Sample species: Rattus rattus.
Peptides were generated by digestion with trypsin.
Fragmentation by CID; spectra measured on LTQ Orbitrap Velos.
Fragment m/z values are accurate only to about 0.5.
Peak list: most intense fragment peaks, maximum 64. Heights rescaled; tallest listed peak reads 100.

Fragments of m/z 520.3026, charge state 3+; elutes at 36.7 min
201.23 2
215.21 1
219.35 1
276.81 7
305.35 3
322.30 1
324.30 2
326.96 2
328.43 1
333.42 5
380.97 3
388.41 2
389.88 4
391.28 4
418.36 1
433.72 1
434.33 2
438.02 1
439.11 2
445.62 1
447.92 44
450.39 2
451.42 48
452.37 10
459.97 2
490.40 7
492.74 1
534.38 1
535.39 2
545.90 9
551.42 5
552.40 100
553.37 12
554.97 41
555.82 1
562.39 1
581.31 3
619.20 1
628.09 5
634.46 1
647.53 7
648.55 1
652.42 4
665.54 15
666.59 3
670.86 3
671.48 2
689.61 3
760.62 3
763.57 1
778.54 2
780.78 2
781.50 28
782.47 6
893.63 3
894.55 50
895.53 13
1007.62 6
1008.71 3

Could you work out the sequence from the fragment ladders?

Converting the precursor at m/z 520.3026 (3+) to neutral mass gives 1557.886 Da.

y fragments, read from the C-terminus, starting with one water and one proton (19.018):
y1 451.42: +432.40 = K(+304.21)
y2 552.40: +100.98 = T
y3 665.54: +113.14 = L/I
MH+ exceeds the last y ion by 893.35, corresponding to a gap (residues unknown)

The b series is read from the N-terminus and starts from a proton (1.007):
b2 581.31: +580.30 = a gap, perhaps E + F, or E + M(+15.99), or L/I + Y, after taking off the terminal +304.21
b3 652.42: +71.11 = A
b4 781.50: +129.08 = E
b5 894.55: +113.05 = L/I
b6 1007.62: +113.07 = L/I
Delta mass, final b ion to full peptide (MH+ minus water): 533.26 = a gap, perhaps K(+304.21) + T

The steps fix [580.30 Da]AELLTK(itraq8), where a mass stands for residues that they leave open. L = Leu or Ile.

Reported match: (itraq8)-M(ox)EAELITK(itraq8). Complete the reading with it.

(itraq8)-M(ox)E weighs 580.283, for the gap of 580.30.
Whole peptide: calculated 1557.890 Da, measured 1557.886.

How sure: very strong, 99%
Fragment ions:
- y2²⁺, 276.81
- y3²⁺, 333.42
- y4-H2O²⁺, 380.97
- y4²⁺, 389.88
- b4²⁺, 391.28
- y1-NH3, 434.33
- b5²⁺, 447.92
- y1, 451.42
- y2-NH3, 535.39
- y2, 552.40
- b2, 581.31
- y3-H2O, 647.53
- y3-H2O M+1, 648.55
- b3, 652.42
- y3, 665.54
- y3 M+1, 666.59
- y4-H2O, 760.62
- b4, 781.50
- b4 M+1, 782.47
- b5, 894.55
- b5 M+1, 895.53
- b6, 1007.62
- b6 M+1, 1008.71